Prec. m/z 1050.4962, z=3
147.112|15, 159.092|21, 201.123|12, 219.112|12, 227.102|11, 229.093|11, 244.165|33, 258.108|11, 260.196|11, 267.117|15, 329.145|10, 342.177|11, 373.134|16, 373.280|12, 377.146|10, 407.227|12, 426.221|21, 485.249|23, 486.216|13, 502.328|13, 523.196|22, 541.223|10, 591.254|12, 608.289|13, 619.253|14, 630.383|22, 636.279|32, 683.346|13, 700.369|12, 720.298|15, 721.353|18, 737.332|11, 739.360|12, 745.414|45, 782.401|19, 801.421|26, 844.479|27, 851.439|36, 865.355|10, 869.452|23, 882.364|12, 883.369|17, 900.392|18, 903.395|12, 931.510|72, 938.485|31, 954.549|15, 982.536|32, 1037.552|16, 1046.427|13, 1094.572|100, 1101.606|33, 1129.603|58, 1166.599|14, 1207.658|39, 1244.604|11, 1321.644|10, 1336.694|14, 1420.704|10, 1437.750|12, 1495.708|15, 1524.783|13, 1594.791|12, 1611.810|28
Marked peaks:
147.11 y1
229.09 NN internal
258.11 QE internal
260.20 y2
267.12 a2
329.15 DNV internal
342.18 NNI internal
373.13 DQE internal
373.28 y3
377.15 FDN internal
486.22 DQEL internal
502.33 y4
523.20 b4
608.29 a5
619.25 b5-NH3
630.38 y5
636.28 b5
720.30 b6-NH3
737.33 b6
745.41 y6
844.48 y7
883.37 b7-NH3
900.39 b7
931.51 y8
1046.43 b8-NH3
1094.57 y9
1207.66 y10
1336.69 y11
1420.70 y12-NH3
1437.75 y12
1524.78 y13
1594.79 y14-NH3
1611.81 y14
Putative IDs:
  YMNNITYYFDNVSSTEIYSVDQELLK [high]
Intensity explained: 54% | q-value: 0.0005 | Residues the ladder does not order: Y1-N4, Y8-V12

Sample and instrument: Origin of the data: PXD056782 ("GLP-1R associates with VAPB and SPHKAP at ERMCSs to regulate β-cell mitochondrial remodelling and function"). The specimen is from Rattus norvegicus. The study asks how the activated GLP-1 receptor in pancreatic beta cells links to mitochondrial remodelling. Anti-FLAG co-immunoprecipitates from rat INS-1 832/3 cells stably expressing SNAP/FLAG-tagged human GLP-1R were analysed by label-free LC-MS/MS to define receptor interactors under vehicle versus brief agonist stimulation. The sample: material: beta cell line (insulinoma cells); extract: anti-FLAG co-immunoprecipitate, on-bead tryptic digest. Digestion of the proteins employed trypsin. Peptides were fragmented with HCD and the spectra were recorded on Q Exactive.